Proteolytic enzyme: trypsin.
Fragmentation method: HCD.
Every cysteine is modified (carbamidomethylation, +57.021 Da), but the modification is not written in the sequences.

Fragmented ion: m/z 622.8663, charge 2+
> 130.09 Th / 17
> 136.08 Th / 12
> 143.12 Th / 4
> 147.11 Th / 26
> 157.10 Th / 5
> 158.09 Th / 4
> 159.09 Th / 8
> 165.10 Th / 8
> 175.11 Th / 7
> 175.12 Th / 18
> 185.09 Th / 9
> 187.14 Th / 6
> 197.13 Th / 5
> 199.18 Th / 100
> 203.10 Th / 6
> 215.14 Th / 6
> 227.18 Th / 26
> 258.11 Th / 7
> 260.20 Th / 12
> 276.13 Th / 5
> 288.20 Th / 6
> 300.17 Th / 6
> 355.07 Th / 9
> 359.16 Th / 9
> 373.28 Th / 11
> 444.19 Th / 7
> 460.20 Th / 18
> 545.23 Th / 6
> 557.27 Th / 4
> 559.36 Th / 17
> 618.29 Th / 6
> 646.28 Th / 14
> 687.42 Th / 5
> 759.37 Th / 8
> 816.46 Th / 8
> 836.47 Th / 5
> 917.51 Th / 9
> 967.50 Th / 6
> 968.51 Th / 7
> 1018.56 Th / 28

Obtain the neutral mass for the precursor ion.
1243.718 Da, the result of (m/z minus 1.00728) times 2.

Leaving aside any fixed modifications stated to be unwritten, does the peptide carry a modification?
Reportable modification: yes; deamidation on Q5.

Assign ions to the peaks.
y1 147.11, y2 260.20, y3 373.28, y4 559.36, y5 687.42, y6 816.46, y7 917.51, y8 1018.56, b2 227.18, y1-NH3 130.09, b8-NH3 968.51, a2 199.18, internal TT-CO 175.11, internal TT-H2O 185.09, internal IT-CO 187.14, internal IT-H2O 197.13, internal TT 203.10, internal IT 215.14, internal Q(deam)Q 258.11, internal WL 300.17, internal TQ(deam)Q 359.16, internal Q(deam)QW 444.19, internal TTQ(deam)Q 460.20, internal TQ(deam)QW 545.23, internal Q(deam)QWL 557.27, W immonium 159.09

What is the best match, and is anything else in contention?
LITTQ(deam)QWLIK
Est. probability: 0.95
Other candidates: none close

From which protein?
ATP synthase F(0) complex subunit a (MT-ATP6, P00846), residues 42 to 51.

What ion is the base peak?
At m/z 199.18: a2, corresponding to the first 2 residues (LI), charge 1+, minus CO.

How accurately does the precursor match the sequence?
m/z calculated: 622.8661. Resulting error: +0.3 ppm.

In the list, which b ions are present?
b2.